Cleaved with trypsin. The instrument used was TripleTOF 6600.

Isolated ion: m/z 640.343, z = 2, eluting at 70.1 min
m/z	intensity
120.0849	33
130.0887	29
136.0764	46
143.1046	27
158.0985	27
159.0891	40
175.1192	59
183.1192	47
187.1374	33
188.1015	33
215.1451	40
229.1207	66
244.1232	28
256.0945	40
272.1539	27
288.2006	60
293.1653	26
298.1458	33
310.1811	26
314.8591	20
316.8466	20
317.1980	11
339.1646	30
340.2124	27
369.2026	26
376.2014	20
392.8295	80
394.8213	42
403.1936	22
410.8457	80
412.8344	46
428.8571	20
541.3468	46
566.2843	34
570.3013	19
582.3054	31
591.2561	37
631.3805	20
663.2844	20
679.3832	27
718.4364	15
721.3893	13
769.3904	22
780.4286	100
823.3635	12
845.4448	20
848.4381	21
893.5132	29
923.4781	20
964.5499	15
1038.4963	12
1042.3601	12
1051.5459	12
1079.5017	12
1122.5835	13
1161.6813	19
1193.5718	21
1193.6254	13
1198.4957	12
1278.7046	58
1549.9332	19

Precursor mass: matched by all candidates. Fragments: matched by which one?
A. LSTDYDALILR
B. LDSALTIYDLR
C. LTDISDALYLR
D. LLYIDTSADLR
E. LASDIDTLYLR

B = LDSALTIYDLR.

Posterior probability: 90%
Fragment assignments: 175.1192: y1 | 288.2006: y2 | 566.2843: y4 | 679.3832: y5 | 780.4286: y6 | 893.5132: y7 | 964.5499: y8 | 229.1207: b2 | 136.0764: Imm-Y